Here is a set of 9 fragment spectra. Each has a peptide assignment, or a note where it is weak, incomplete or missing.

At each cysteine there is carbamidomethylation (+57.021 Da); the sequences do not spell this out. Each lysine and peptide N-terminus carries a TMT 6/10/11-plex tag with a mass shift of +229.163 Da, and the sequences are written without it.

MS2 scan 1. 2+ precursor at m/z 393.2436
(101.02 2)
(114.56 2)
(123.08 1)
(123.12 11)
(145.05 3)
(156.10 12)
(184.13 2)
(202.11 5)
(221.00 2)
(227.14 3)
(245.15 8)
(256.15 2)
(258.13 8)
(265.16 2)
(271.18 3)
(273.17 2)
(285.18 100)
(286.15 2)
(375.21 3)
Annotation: nothing assigned
Putative IDs: unknown

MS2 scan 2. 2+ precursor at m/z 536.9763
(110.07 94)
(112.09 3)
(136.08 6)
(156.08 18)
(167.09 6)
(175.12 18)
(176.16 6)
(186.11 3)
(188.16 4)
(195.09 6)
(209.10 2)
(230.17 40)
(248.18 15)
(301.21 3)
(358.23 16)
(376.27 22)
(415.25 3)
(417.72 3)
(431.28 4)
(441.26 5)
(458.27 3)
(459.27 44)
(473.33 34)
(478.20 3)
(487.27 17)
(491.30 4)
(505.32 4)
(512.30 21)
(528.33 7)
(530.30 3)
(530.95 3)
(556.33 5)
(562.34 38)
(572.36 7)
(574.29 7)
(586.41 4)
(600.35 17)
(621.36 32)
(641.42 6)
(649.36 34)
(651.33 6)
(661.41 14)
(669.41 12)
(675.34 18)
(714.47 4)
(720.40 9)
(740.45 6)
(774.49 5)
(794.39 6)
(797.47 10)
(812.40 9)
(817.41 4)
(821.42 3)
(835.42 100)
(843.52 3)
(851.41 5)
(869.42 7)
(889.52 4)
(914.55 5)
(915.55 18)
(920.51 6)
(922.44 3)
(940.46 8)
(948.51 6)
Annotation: nothing assigned
Putative IDs: none found

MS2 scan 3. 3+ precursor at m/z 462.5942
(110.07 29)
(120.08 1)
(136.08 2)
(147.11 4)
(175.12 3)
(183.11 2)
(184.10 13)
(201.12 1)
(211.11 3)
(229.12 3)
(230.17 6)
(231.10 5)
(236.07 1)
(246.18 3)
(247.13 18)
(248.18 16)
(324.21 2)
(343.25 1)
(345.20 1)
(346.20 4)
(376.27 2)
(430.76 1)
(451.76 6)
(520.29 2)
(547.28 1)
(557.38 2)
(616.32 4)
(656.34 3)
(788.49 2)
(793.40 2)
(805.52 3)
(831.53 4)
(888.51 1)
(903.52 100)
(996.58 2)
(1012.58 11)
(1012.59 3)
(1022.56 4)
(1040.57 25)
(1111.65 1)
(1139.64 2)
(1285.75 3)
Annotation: nothing assigned
Putative IDs: no confident match

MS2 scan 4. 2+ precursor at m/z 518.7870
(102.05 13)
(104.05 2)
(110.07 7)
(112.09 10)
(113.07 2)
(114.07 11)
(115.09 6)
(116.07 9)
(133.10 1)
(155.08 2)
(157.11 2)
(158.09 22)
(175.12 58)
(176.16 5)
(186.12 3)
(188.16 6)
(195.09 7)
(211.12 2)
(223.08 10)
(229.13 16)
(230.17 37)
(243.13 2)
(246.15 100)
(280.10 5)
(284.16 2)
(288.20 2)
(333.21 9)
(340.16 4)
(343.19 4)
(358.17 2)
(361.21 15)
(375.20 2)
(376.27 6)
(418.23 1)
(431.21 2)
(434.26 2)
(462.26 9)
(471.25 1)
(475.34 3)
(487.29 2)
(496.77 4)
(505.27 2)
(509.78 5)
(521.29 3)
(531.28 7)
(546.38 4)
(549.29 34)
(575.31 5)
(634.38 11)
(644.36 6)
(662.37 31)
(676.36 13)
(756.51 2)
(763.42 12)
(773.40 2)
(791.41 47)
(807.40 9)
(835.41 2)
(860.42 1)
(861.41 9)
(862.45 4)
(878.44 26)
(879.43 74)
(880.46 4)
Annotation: {"y1 +R": 175.12, "y2 +A": 246.15, "y3 +E": 375.20, "y5 +SL": 575.31, "y6 +T": 676.36, "b1 +M": 361.21, "b2 +T": 462.26, "b3 +S": 549.29, "b4 +L": 662.37, "b5 +E": 791.41, "b6 +A": 862.45, "y1-H2O": 157.11, "y1-NH3": 158.09, "y2-NH3": 229.13, "y3-NH3": 358.17, "y4-NH3": 471.25, "b3-H2O": 531.28, "b4-H2O": 644.36, "b5-H2O": 773.40, "a1": 333.21, "a2": 434.26, "a3": 521.29, "a4": 634.38, "a5": 763.42, "p-H2O²⁺": 509.78, "internal LE": 243.13, "internal TSLE": 431.21, "imm(E)": 102.05, "imm(M)": 104.05, "imm(R-NH3)": 112.09, "tag ion": 230.17}
Putative IDs:
#1 MTSLEAR (prob. 0.90)
Intensity explained: 67%
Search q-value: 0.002
Residues the ladder does not order: none

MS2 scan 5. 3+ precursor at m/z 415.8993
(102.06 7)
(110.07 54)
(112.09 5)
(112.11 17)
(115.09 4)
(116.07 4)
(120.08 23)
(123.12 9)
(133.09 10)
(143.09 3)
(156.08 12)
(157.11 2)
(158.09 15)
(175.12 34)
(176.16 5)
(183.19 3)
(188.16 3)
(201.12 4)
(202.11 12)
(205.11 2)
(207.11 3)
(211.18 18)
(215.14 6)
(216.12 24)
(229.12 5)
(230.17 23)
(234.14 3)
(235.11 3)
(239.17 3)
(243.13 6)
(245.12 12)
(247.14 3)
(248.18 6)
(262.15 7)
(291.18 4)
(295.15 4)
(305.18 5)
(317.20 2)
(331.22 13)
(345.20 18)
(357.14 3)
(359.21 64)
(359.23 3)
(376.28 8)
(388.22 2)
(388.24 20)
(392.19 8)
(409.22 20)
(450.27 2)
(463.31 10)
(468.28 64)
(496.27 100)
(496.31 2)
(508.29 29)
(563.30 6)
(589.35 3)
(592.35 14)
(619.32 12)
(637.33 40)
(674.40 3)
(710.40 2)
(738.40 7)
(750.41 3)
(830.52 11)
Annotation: {"y1 +R": 175.12, "y2 +S": 262.15, "y3 +F": 409.22, "y3²⁺": 205.11, "y4 +V": 508.29, "y5 +E": 637.33, "y6 +I": 750.41, "b1 +E": 359.21, "b2 +H": 496.27, "b3²⁺ +I": 305.18, "b4 +E": 738.40, "y1-H2O": 157.11, "y1-NH3": 158.09, "y2-NH3": 245.12, "y3-NH3": 392.19, "y5-H2O": 619.32, "a1": 331.22, "a2": 468.28, "a4": 710.40, "internal EV-CO": 201.12, "internal FS-CO": 207.11, "internal IE-CO": 215.14, "internal EV": 229.12, "internal FS": 235.11, "internal IE": 243.13, "internal VF": 247.14, "imm(E)": 102.06, "imm(H)": 110.07, "imm(R-NH3)": 112.09, "imm(F)": 120.08, "tag ion": 230.17}
Putative IDs:
#1 EHIEVFSR (prob. 0.98)
Intensity explained: 70%
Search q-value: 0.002
From protein: Uncharacterized protein (NEMVEDRAFT_v1g239523, A7RN52)
Taxon: Nematostella vectensis
Residues the ladder does not order: none

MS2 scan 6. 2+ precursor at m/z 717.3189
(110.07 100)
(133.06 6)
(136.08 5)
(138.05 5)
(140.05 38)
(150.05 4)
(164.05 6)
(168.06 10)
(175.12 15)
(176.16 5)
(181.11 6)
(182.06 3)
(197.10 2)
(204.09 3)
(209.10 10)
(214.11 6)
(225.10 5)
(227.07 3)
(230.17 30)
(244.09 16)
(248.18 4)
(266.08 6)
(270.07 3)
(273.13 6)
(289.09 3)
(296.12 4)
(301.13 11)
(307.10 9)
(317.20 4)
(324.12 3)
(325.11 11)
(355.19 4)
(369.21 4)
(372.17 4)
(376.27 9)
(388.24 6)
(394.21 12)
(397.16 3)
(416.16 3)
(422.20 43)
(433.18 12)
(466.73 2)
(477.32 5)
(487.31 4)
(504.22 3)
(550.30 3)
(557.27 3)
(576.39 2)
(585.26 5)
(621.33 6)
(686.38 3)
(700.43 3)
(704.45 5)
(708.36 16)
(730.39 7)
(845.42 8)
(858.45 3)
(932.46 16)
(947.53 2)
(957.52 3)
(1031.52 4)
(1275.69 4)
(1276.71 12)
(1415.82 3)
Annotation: nothing assigned
Putative IDs: no confident match

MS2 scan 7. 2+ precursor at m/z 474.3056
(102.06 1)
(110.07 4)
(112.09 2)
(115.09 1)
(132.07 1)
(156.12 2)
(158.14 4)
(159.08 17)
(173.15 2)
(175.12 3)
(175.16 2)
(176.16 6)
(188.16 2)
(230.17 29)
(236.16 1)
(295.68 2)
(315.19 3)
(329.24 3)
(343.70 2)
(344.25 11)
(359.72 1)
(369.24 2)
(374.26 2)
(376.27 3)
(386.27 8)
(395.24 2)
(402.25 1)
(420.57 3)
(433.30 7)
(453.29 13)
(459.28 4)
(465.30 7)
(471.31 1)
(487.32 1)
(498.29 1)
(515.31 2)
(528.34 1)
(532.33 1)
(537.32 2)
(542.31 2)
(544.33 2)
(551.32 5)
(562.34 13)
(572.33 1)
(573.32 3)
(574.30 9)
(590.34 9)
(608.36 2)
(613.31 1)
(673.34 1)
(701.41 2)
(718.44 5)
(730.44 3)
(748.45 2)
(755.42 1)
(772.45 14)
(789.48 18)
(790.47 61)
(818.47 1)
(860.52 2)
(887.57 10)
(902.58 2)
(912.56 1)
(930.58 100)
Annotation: nothing assigned
Putative IDs: unknown

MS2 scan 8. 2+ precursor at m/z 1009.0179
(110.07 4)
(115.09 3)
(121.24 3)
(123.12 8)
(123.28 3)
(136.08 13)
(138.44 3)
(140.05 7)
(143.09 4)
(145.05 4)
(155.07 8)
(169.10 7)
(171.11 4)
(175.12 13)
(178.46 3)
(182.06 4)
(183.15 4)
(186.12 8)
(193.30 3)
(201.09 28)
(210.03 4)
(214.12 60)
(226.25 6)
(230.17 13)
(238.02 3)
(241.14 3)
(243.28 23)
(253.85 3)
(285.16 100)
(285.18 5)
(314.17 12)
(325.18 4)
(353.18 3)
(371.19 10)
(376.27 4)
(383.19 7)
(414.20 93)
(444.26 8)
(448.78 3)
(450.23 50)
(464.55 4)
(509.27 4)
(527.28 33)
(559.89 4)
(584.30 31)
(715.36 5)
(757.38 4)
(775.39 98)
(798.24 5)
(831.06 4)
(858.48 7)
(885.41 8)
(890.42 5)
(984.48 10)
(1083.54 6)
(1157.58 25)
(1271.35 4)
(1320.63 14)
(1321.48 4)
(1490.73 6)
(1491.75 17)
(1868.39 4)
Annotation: nothing assigned
Putative IDs: no confident match

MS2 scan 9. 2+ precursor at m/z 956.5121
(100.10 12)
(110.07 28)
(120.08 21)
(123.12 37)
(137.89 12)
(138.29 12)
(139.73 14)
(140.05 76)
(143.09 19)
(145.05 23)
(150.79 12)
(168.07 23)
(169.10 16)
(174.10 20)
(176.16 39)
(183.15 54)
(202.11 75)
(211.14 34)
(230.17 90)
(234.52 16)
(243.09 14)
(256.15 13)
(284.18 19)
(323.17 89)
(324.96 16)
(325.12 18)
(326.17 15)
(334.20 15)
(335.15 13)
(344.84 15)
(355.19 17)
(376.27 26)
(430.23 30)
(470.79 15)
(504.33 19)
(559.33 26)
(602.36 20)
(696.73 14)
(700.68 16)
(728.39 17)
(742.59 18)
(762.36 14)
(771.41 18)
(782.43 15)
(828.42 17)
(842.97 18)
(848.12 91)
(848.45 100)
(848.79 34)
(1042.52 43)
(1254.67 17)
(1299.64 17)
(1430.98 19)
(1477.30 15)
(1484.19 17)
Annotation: nothing assigned
Putative IDs: no peptide assigned

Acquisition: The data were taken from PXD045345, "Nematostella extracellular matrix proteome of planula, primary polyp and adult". The specimen is from Nematostella vectensis. Peptides were produced with trypsin as the protease. Acquisition was done on Q Exactive.